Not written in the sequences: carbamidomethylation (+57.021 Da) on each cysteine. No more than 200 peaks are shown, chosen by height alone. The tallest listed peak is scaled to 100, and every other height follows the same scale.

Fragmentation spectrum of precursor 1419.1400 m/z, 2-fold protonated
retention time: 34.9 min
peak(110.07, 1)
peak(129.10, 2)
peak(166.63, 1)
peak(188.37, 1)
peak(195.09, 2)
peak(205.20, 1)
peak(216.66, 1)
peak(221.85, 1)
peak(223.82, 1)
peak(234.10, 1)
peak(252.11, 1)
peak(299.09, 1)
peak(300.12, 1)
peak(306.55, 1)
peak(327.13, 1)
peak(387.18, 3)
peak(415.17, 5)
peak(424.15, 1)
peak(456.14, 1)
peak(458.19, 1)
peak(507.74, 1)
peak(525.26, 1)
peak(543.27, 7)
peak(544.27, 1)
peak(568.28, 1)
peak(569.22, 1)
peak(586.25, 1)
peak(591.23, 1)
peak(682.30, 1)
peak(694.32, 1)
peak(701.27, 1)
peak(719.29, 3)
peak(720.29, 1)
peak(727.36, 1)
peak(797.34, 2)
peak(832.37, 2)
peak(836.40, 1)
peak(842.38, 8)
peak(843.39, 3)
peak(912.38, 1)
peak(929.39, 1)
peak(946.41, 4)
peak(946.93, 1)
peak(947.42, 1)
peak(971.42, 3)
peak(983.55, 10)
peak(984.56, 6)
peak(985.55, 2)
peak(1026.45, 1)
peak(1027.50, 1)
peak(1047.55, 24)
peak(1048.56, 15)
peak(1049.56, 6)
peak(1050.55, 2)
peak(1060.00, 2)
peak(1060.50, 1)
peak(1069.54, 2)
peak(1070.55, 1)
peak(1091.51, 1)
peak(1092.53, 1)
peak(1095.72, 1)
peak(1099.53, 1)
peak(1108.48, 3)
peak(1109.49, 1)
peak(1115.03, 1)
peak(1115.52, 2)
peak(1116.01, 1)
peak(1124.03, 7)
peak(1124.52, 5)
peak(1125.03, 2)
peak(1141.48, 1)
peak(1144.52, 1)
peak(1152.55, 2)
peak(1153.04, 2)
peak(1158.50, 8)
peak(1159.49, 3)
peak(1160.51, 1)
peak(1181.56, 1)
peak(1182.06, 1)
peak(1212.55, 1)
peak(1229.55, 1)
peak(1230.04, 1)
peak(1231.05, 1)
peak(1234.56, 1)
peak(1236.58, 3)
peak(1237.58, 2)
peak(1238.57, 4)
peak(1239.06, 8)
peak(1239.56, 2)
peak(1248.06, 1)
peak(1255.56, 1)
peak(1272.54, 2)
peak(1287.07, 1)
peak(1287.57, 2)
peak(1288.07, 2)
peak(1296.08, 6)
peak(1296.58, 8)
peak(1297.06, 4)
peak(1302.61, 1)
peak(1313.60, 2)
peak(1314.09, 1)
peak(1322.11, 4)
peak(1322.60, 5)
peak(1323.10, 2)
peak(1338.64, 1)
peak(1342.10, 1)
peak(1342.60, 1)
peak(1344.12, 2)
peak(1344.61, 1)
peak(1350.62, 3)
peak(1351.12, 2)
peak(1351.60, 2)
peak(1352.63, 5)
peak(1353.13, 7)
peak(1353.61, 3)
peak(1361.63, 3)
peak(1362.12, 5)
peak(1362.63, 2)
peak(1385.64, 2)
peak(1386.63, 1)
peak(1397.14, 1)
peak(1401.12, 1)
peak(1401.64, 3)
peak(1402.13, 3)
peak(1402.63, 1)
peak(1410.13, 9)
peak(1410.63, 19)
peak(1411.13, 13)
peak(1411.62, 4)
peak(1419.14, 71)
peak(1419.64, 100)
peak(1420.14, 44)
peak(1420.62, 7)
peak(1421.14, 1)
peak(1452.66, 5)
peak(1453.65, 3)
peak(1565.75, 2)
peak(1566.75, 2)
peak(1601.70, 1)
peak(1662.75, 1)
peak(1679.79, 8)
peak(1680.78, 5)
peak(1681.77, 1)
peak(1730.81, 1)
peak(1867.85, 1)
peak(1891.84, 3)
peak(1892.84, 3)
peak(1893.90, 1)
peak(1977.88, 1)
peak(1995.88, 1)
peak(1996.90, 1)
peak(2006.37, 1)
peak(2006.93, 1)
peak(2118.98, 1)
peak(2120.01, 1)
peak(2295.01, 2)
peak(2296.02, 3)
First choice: HGGYKPSDEHKTDLNPDNLQGGDDLD (99%)
Molecular formula: C118H177N35O47
Precursor error: +4.2 ppm
Protein match: Creatine kinase B-type (CKB, P12277)
Protein positions: 97-122
Species: Homo sapiens
What each peak is:
| m/z | ion |
|---|---|
| 110.07 | imm H |
| 195.09 | b2 |
| 234.10 | b3-H2O |
| 252.11 | b3 |
| 327.13 | internal NPD |
| 387.18 | a4 |
| 415.17 | b4 |
| 525.26 | b5-H2O |
| 543.27 | b5 |
| 544.27 | b5 iso1 |
| 568.28 | internal PDNLQ |
| 591.23 | y6 |
| 694.32 | internal PSDEHK |
| 701.27 | y7-H2O |
| 719.29 | y7 |
| 720.29 | y7 iso1 |
| 727.36 | b7 |
| 832.37 | y8 |
| 842.38 | b8 |
| 843.39 | b8 iso1 |
| 929.39 | y9-NH3 |
| 946.41 | y9 |
| 947.42 | y9 iso1 |
| 971.42 | b9 |
| 1060.00 | b19²⁺ |
| 1060.50 | b19²⁺ iso1 |
| 1108.48 | b10 |
| 1115.03 | b20-H2O²⁺ |
| 1115.52 | b20-NH3²⁺ |
| 1124.03 | b20²⁺ |
| 1124.52 | b20²⁺ iso1 |
| 1125.03 | b20²⁺ iso2 |
| 1141.48 | y11-NH3 |
| 1152.55 | b21²⁺ |
| 1153.04 | b21²⁺ iso1 |
| 1158.50 | y11 |
| 1159.49 | y11 iso1 |
| 1229.55 | b23-H2O²⁺ |
| 1230.04 | b23-NH3²⁺ |
| 1236.58 | b11 |
| 1237.58 | b11 iso1 |
| 1238.57 | b23²⁺ |
| 1239.06 | b23²⁺ iso1 |
| 1239.56 | b23²⁺ iso2 |
| 1272.54 | y12 |
| 1287.07 | b24-H2O²⁺ |
| 1287.57 | b24-H2O²⁺ iso1 |
| 1288.07 | b24-H2O²⁺ iso2 |
| 1296.08 | b24²⁺ |
| 1296.58 | b24²⁺ iso1 |
| 1313.60 | y24-NH3²⁺ |
| 1322.11 | y24²⁺ |
| 1342.10 | y25-NH3²⁺ |
| 1342.60 | y25-NH3²⁺ iso1 |
| 1344.12 | b25-NH3²⁺ |
| 1350.62 | y25²⁺ |
| 1351.12 | y25²⁺ iso1 |
| 1352.63 | b25²⁺ |
| 1353.13 | b25²⁺ iso1 |
| 1385.64 | y13 |
| 1410.13 | precursor-H2O²⁺ |
| 1410.63 | precursor-NH3²⁺ |
| 1411.13 | precursor-NH3²⁺ iso1 |
| 1411.62 | precursor-NH3²⁺ iso2 |
| 1419.14 | precursor²⁺ |
| 1419.64 | precursor²⁺ iso1 |
| 1420.14 | precursor²⁺ iso2 |
| 1452.66 | b13 |
| 1565.75 | b14 |
| 1566.75 | b14 iso1 |
| 1601.70 | y15 |
| 1662.75 | b15-NH3 |
| 1679.79 | b15 |
| 1891.84 | b17 |
| 1892.84 | b17 iso1 |
| 1977.88 | y18-H2O |
| 1995.88 | y18 |
| 1996.90 | y18 iso1 |
| 2118.98 | b19 |
| 2295.01 | y21 |
| 2296.02 | y21 iso1 |

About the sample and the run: Source species: Homo sapiens. Fragmentation mode: HCD.